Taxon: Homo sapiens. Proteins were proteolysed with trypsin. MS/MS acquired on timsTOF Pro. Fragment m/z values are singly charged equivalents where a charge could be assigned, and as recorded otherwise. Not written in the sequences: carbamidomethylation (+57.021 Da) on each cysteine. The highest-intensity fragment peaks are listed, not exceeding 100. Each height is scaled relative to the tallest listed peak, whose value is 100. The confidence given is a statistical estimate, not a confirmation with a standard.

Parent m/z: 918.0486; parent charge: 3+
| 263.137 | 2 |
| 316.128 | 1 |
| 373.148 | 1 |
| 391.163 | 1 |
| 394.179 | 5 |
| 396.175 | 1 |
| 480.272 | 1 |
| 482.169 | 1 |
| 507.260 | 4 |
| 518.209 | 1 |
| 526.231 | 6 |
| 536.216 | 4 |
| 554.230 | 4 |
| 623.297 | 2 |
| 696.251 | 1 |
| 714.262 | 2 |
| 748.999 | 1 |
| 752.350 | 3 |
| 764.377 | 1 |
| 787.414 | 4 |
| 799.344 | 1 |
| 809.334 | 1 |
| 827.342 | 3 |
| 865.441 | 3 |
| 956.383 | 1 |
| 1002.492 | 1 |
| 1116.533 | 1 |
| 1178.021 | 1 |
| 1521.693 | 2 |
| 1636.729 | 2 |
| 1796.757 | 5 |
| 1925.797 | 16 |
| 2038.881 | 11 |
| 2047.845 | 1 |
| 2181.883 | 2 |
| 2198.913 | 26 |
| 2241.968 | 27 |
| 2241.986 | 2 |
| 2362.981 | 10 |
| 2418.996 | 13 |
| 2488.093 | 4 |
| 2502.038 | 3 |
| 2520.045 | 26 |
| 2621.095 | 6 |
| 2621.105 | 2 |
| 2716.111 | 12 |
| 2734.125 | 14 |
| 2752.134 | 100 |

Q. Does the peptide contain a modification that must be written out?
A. No reportable modification.

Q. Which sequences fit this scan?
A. MTTGYCIECDFEENHLCGFVNR (confidence 99%)

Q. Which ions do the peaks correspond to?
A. {"2752.13": "prec+", "2520.05": "y20+", "2198.91": "y17+", "1925.80": "y15+", "2419.00": "y19+", "2038.88": "y16+", "2621.10": "y21+", "526.23": "a5+", "1796.76": "y14+", "536.22": "b5-H2O+", "554.23": "b5+", "752.35": "y6+", "2502.04": "y20-H2O+", "827.34": "b7+", "865.44": "y7+", "1521.69": "y12+", "623.30": "y10++", "1636.73": "y13+", "2181.88": "y17-NH3+", "714.26": "b6+", "1116.53": "y9+", "391.16": "b4+", "1002.49": "y8+", "482.17": "int(TGYC)", "696.25": "b6-H2O+", "956.38": "b8+", "809.33": "b7-H2O+"}

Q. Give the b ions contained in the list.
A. b4, b5, b6, b7 and b8.

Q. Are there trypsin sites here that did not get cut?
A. No.

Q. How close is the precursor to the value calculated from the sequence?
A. The m/z should be 918.0468 in theory, so the error is +2.0 ppm.

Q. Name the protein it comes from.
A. MAM domain-containing protein 2 (MAMDC2, Q7Z304), residues 162 to 183.